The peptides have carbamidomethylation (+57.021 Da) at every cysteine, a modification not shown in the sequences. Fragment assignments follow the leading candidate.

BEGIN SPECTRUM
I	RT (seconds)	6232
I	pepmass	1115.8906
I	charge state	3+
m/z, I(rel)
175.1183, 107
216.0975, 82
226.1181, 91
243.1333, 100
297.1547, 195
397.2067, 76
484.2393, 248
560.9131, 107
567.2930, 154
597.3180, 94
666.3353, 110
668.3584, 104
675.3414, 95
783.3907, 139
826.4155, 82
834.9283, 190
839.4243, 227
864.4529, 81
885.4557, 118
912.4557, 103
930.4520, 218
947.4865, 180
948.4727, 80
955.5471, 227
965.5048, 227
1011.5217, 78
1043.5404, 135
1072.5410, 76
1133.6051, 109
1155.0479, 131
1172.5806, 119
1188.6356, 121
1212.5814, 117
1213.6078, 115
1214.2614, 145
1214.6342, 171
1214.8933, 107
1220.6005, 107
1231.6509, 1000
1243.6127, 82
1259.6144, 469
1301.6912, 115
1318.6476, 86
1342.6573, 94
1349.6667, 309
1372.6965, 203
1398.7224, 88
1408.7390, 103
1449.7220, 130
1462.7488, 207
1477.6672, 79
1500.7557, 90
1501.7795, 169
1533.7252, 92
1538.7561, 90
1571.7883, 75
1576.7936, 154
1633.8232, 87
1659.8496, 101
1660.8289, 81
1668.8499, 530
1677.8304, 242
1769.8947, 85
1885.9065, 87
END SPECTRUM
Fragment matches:
y3+ 397.21
y4+ 484.24
y5+ 597.32
y6+ 668.36
y7+ 783.39
y8+ 930.45
y9+ 1043.54
y10+ 1172.58
y11+ 1259.61
y12+ 1372.70
y13+ 1500.76
y14+ 1571.79
y15+ 1668.85
y15++ 834.93
y16+ 1769.89
y16++ 885.46
b6+ 567.29
b9+ 864.45
b10+ 965.50
b12+ 1133.61
b14+ 1349.67
b14++ 675.34
b15+ 1462.75
b16+ 1576.79
b17+ 1677.83
b17++ 839.42
y8-H2O+ 912.46
y15-NH3++ 826.42
y27-H2O++ 1449.72
b10-H2O+ 947.49
b14-H2O++ 666.34
b17-H2O+ 1659.85
b17-NH3+ 1660.83
NT internal 216.10
EI internal 243.13
PAQ internal 297.15
Peptide matches:
1. ALASSHPLSTPASEINTPAQISELFDAISYSK, probable
Mods: none
Matched intensity: 60%
Source protein: Aminopeptidase N (ANPEP, P15144)
Position in protein: 448-479
Taxon: Homo sapiens

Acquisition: Taxon: Homo sapiens. Recorded for this sample: strain: NB4; material: cells; medium: RPMI-1640; method: label-free nanoLC-MS/MS, Q Exactive, Top10 HCD. Fragmentation was done with HCD.